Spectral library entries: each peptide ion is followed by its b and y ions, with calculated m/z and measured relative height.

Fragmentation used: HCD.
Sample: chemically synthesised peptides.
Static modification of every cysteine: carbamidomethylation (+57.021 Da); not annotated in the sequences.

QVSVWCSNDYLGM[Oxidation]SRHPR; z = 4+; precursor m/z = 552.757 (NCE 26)
- 175.119 (4) "y1"
- 228.134 (11) "b2"
- 272.172 (1) "y2"
- 315.166 (4) "b3"
- 323.840 (1) "y8+++"
- 409.231 (1) "y3"
- 414.235 (17) "b4"
- 416.536 (1) "y10+++"
- 428.714 (48) "y7++"
- 454.551 (3) "y11+++"
- 483.561 (5) "y12+++"
- 485.256 (81) "y8++"
- 536.905 (14) "y13+++"
- 566.788 (81) "y9++"
- 598.931 (17) "y14+++"
- 600.314 (14) "b5"
- 624.301 (87) "y10++"
- 681.323 (62) "y11++"
- 724.839 (100) "y12++"
- 760.345 (7) "b6"
- 804.854 (26) "y13++"
- 847.377 (2) "b7"
- 897.894 (8) "y14++"
- 1076.447 (5) "b9"

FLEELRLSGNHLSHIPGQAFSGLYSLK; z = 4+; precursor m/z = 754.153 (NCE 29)
- 147.113 (9) "y1"
- 260.197 (7) "y2"
- 261.160 (13) "b2"
- 347.229 (8) "y3"
- 457.753 (6) "y8++"
- 493.271 (3) "y9++"
- 510.292 (10) "y4"
- 545.286 (5) "b14+++"
- 615.332 (3) "b16+++"
- 623.376 (4) "y5"
- 634.338 (100) "y12++"
- 634.339 (100) "b17+++"
- 648.838 (11) "b11++"
- 677.025 (37) "b18+++"
- 680.398 (25) "y6"
- 690.880 (5) "y13++"
- 700.704 (38) "b19+++"
- 705.380 (13) "b12++"
- 748.896 (6) "b13++"
- 767.430 (58) "y7"
- 802.925 (4) "y15++"
- 817.426 (55) "b14++"
- 873.968 (79) "b15++"
- 875.470 (14) "y24+++"
- 914.498 (33) "y8"
- 918.484 (25) "y25+++"
- 918.805 (42) "b25+++"
- 951.005 (7) "b17++"
- 956.179 (10) "y26+++"
- 956.499 (7) "b26+++"
- 985.535 (31) "y9"
- 1015.034 (15) "b18++"
- 1050.553 (21) "b19++"
- 1170.615 (8) "y11"
- 1267.668 (25) "y12"

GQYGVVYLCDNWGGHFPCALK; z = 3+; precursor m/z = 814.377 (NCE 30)
- 147.113 (23) "y1"
- 186.087 (100) "b2"
- 260.197 (13) "y2"
- 331.234 (6) "y3"
- 349.151 (21) "b3"
- 406.172 (12) "b4"
- 505.241 (17) "b5"
- 586.787 (5) "y10++"
- 588.317 (82) "y5"
- 604.309 (7) "b6"
- 735.386 (28) "y6"
- 781.337 (50) "y13++"
- 837.879 (49) "y14++"
- 872.445 (15) "y7"
- 919.411 (89) "y15++"
- 929.466 (15) "y8"
- 968.945 (80) "y16++"
- 986.488 (53) "y9"
- 1018.479 (16) "y17++"
- 1046.990 (46) "y18++"
- 1128.522 (40) "y19++"
- 1172.567 (18) "y10"
- 1286.610 (16) "y11"
- 1401.637 (13) "y12"
- 1561.667 (18) "y13"
- 1674.752 (6) "y14"

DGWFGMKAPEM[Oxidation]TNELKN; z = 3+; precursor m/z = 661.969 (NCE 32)
- 133.061 (89) "y1"
- 173.056 (12) "b2"
- 261.156 (58) "y2"
- 359.135 (100) "b3"
- 374.240 (22) "y3"
- 503.282 (10) "y4"
- 506.203 (10) "b4"
- 546.255 (9) "y9++"
- 617.325 (10) "y5"
- 645.822 (31) "y11++"
- 711.342 (10) "y12++"
- 718.373 (15) "y6"
- 739.853 (58) "y13++"
- 813.387 (70) "y14++"
- 865.408 (73) "y7"
- 893.397 (14) "b8"
- 1091.504 (49) "y9"
- 1162.541 (20) "y10"

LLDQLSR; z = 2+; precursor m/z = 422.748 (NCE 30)
- 175.119 (6) "y1"
- 227.175 (13) "b2"
- 262.151 (6) "y2"
- 342.202 (3) "b3"
- 366.206 (1) "y6++"
- 375.235 (8) "y3"
- 503.294 (26) "y4"
- 618.321 (100) "y5"
- 731.405 (35) "y6"

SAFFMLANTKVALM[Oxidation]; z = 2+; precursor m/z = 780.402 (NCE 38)
- 159.076 (22) "b2"
- 166.053 (89) "y1"
- 279.137 (31) "y2"
- 306.145 (100) "b3"
- 350.174 (8) "y3"
- 449.243 (6) "y4"
- 453.213 (24) "b4"
- 577.338 (12) "y5"
- 584.254 (7) "b5"
- 641.337 (2) "b12++"
- 678.385 (8) "y6"
- 697.338 (3) "b6"
- 768.375 (4) "b7"
- 792.428 (10) "y7"
- 863.466 (15) "y8"
- 882.418 (3) "b8"
- 976.550 (10) "y9"
- 983.466 (3) "b9"
- 1107.590 (5) "y10"
- 1210.629 (4) "b11"